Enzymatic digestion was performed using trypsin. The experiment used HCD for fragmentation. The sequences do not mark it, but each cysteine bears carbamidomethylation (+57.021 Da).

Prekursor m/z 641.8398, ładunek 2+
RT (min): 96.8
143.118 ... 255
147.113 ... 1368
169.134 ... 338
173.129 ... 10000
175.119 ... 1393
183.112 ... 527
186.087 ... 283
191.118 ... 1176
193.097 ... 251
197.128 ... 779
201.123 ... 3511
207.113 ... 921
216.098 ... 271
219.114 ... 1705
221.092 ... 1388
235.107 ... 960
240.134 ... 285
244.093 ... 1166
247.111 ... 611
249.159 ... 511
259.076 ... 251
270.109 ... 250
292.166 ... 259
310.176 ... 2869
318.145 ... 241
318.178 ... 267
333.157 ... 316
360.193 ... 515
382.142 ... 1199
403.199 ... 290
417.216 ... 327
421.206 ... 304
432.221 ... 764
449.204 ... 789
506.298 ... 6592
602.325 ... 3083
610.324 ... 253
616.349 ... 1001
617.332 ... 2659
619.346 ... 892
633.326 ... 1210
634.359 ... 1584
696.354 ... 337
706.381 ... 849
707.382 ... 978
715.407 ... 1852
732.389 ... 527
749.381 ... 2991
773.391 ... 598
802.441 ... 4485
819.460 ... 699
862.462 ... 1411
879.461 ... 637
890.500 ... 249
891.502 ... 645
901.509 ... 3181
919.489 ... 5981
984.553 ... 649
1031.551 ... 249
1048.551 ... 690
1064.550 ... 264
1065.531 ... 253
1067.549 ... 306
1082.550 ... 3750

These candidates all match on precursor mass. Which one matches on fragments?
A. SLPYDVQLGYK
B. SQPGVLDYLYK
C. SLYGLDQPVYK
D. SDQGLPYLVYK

C, namely SLYGLDQPVYK. Matched fragment ions of the b and y series: 4 for A, 3 for B, 10 for C and 2 for D.

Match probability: 0.99
Identified fragments:
* 147.113 = y1 +K
* 310.176 = y2 +Y
* 506.298 = y4 +PV
* 634.359 = y5 +Q
* 749.381 = y6 +D
* 862.462 = y7 +L
* 919.489 = y8 +G
* 1082.550 = y9 +Y
* 201.123 = b2 +SL
* 421.206 = b4 +YG
* 292.166 = y2-H2O
* 617.332 = y5-NH3
* 1064.550 = y9-H2O
* 1065.531 = y9-NH3
* 183.112 = b2-H2O
* 403.199 = b4-H2O
* 173.129 = a2
* 633.326 = precursor-NH3^2+
* 169.134 = int PV-CO
* 193.097 = int YG-CO
* 197.128 = int PV
* 221.092 = int YG
* 360.193 = int PVY
* 449.204 = int YGLD
Likely also present: NEM(ox)ALSPDFIK, 2+, precursor 640.81. Ions: b2 244.093, y5 619.346, y6 706.381, y7 819.460, y8 890.500